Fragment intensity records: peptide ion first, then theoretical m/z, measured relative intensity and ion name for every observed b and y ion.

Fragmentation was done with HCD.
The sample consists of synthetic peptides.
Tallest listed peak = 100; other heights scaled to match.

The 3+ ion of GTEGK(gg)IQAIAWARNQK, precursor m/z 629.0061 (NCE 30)
{147.113, 19%} y1
{159.076, 17%} b2
{401.720, 10%} y6^2
{437.238, 19%} y7^2
{450.233, 5%} b8^2
{493.780, 12%} y8^2
{529.299, 11%} y9^2
{542.293, 6%} b10^2
{545.315, 6%} y4
{587.278, 10%} b5
{593.328, 25%} y10^2
{616.353, 21%} y5
{649.870, 65%} y11^2
{700.362, 9%} b6
{770.939, 20%} y12^2
{799.450, 100%} y13^2
{802.432, 38%} y6
{828.421, 6%} b7
{863.971, 42%} y14^2
{873.469, 53%} y7
{899.458, 15%} b8
{986.553, 15%} y8
{1057.590, 13%} y9
{1083.579, 8%} b10
{1185.649, 10%} y10

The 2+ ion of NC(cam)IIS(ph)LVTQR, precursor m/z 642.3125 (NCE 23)
{175.119, 28%} y1
{275.081, 100%} b2
{303.178, 25%} y2
{388.165, 87%} b3
{404.225, 100%} y3
{501.249, 35%} b4
{503.294, 40%} y4
{585.291, 21%} y9^2
{616.378, 16%} y5
{783.376, 72%} y6
{880.400, 20%} b7
{896.460, 84%} y7
{1009.544, 58%} y8

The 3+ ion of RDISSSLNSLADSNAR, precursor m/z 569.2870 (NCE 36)
{175.119, 8%} y1
{246.156, 3%} y2
{272.135, 3%} b2
{360.199, 3%} y3
{385.219, 4%} b3
{447.231, 44%} y4
{472.251, 11%} b4
{480.741, 8%} b9^2
{559.283, 8%} b5
{562.258, 41%} y5
{633.295, 100%} y6
{646.315, 46%} b6
{746.379, 20%} y7
{759.400, 32%} b7
{833.411, 17%} y8
{873.442, 16%} b8
{947.454, 11%} y9
{960.474, 17%} b9

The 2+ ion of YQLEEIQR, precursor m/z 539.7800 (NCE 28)
{175.119, 4%} y1
{292.129, 41%} b2
{303.178, 4%} y2
{405.213, 5%} b3
{416.262, 6%} y3
{458.248, 2%} y7^2
{545.304, 11%} y4
{674.347, 31%} y5
{787.431, 100%} y6
{915.489, 6%} y7